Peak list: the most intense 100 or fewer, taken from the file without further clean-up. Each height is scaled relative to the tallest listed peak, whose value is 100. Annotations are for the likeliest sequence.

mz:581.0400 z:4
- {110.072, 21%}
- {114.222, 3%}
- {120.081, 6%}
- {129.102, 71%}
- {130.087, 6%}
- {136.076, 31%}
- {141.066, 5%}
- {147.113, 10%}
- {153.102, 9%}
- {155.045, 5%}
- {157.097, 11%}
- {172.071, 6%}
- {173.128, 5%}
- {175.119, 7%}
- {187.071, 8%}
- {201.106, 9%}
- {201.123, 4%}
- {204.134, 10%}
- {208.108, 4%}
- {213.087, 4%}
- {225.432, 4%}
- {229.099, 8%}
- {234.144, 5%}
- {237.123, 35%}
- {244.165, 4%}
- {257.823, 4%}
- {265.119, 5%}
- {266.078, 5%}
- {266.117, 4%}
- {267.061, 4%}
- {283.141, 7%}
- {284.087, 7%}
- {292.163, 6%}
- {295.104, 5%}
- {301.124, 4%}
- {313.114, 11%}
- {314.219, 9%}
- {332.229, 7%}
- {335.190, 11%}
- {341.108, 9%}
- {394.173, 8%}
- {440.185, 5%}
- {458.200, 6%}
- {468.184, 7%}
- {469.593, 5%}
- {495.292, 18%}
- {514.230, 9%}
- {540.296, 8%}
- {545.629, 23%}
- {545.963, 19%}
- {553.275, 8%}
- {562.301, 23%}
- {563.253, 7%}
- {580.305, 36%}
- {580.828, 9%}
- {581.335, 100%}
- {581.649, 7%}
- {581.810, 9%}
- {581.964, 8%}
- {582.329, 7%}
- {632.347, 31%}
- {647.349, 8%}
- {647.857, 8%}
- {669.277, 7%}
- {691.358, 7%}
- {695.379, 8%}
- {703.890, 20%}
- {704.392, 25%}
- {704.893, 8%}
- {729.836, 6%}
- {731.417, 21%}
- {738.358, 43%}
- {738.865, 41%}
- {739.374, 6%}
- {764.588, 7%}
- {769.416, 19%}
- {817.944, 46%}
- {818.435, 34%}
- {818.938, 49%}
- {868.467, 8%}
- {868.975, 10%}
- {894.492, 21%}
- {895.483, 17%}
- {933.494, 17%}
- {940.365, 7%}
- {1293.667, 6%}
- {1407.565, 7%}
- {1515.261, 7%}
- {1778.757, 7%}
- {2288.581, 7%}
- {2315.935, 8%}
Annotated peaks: 147.113 (y1+), 204.134 (y2+), 332.229 (y3+), 495.292 (y4+), 632.347 (y5+), 731.417 (y6+), 894.492 (y7+), 647.349 (y11++), 703.890 (y12++), 469.593 (y12+++), 769.416 (y13++), 817.944 (y14++), 545.629 (y14+++), 868.467 (y15++), 157.097 (b2+), 130.087 (y1-NH3+), 314.219 (y3-H2O+), 695.379 (y12-NH3++), 440.185 (b5-NH3+), 669.277 (b7-H2O+), 129.102 (a2+), 172.071 (internal-GN), 187.071 (internal-GE), 201.106 (internal-PM-CO), 229.099 (internal-PM), 292.163 (internal-YK), 514.230 (internal-PMIGD), 110.072 (Imm-H), 136.076 (Imm-Y), 545.963 (y14+++ M+1), 647.857 (y11++ M+1), 704.392 (y12++ M+1), 704.893 (y12++ M+2), 868.975 (y15++ M+1)
Peptide: VGNGEETPMIGDKVYVHYKGK
Assignment confidence: strong, 90%
Other candidates: -
Mods: none | Elemental formula: C103H161N27O32S | Source protein: Peptidyl-prolyl cis-trans isomerase FKBP5 (FKBP5, Q13451) | Residues: 40-60 | Species: Homo sapiens | Measured neutral mass: 2320.131 Da | Order not fixed by the main ion series: V1-G2, N3-E6, G11-V14

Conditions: Organism(s): Homo sapiens. The peptides result from digestion with trypsin. Tandem mass spectra were obtained by HCD.